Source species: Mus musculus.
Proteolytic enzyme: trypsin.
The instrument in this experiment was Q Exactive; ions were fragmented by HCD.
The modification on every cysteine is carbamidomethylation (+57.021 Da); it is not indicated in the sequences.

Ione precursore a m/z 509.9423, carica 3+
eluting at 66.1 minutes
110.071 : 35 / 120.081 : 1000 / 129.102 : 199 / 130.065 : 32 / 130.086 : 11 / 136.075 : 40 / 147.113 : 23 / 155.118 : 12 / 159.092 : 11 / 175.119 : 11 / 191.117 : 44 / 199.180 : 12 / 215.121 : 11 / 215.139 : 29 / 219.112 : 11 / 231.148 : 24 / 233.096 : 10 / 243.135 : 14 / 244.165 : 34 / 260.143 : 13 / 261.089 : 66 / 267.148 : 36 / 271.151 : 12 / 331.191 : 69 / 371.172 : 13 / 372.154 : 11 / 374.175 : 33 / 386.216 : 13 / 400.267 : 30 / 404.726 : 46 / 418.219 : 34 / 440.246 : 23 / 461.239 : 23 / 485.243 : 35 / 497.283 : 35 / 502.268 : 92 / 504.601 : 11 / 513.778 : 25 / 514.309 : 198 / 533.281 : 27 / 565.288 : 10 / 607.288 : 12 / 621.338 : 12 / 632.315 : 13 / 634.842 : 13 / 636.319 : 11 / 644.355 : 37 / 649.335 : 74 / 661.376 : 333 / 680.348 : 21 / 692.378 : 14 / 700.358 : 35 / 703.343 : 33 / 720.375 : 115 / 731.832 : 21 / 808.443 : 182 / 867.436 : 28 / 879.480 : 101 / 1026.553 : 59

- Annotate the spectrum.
  120.081 imm. F | 661.376 y5+ | 129.102 y1-H2O+ | 514.309 y4+ | 808.443 y6+ | 720.375 b6+ | 879.480 y7+ | 502.268 b4+ | 649.335 b5+ | 331.191 y5++ | 261.089 int. ME | 1026.553 y8+ | 404.726 y6++ | 191.117 int. FA-CO | 644.355 y5-NH3+ | 700.358 y11++ | 485.243 b4-NH3+ | 497.283 y4-NH3+ | 244.165 y2+ | 418.219 int. FNR | 374.175 int. MEI | 703.343 b6-NH3+ | 400.267 y3+ | 215.139 int. EI-CO | 867.436 b7+ | 513.778 y8++ | 147.113 y1+ | 461.239 int. EIFA | 440.246 y7++ | 692.378 a6+ | 243.135 int. EI | 260.143 b2+ | 632.315 b5-NH3+ | 371.172 b3-H2O+ | 634.842 y10++ | 271.151 int. NR | 621.338 a5+ | 130.086 y1-NH3+ | 372.154 b3-NH3+ | 219.112 int. FA | 565.288 int. FFNR | 233.096 int. ME-CO

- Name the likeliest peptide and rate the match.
  KMEIFAFFNRPK
ID confidence: 0.99

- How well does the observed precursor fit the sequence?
  We calculate m/z 509.9429, so the error is -1.1 ppm.

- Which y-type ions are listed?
  y1, y2, y3, y4, y5, y6, y7, y8, y10 and y11.

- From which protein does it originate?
  Raftlin (Rftn1, Q6A0D4), residues 278 to 289.